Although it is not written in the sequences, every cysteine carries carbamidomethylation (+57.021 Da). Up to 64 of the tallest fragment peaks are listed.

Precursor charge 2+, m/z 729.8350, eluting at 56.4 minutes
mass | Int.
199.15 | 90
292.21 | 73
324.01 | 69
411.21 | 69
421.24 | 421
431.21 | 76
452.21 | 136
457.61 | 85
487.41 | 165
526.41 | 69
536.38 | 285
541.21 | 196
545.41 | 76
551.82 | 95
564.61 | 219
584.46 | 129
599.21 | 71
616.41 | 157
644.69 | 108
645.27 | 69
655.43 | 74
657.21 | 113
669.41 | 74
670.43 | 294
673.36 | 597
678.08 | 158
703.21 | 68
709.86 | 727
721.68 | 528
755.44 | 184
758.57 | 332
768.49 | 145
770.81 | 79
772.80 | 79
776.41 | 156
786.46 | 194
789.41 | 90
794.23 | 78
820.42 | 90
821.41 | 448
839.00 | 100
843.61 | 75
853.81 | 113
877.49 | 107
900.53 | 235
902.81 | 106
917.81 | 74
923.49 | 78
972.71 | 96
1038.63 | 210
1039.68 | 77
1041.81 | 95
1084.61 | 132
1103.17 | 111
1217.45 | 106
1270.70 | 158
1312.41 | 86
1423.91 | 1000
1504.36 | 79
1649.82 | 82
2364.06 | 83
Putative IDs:
  GLGEMAGAVHDCGGK [0.99]
Elemental formula: C58H95N19O21S2
Monoisotopic mass: 1457.6391 Da
Precursor mass error: +11.2 ppm
Backbone bonds with an ion: 7 of 14
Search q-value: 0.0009
Protein's organism: Desulfonema limicola
Observed mass: 1457.655 Da
Fragment annotation: [(673.36, "y6"), (421.24, "y4"), (670.43, "b8-NH3"), (536.38, "y5"), (900.53, "y9"), (1038.63, "b11"), (786.46, "b9"), (755.44, "y7-NH3"), (1270.70, "y13-H2O"), (616.41, "b7"), (768.49, "b9-H2O"), (1084.61, "y11-H2O"), (551.82, "y11++"), (923.49, "b10"), (1039.68, "b11 isotope"), (843.61, "y8"), (655.43, "y6-H2O"), (669.41, "b8-H2O"), (645.27, "y13++")]

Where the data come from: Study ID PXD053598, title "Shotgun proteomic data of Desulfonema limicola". Source species: Desulfonema limicola str. Jadebusen. The sample: strain: Jadebusen; material: cells; extract: whole-cell urea/thiourea lysate, tryptic in-solution digest (shotgun). The digesting enzyme was trypsin. Spectra were acquired on Bruker Daltonics amaZon series. MS2 resolution: low (0.5 m/z tolerance).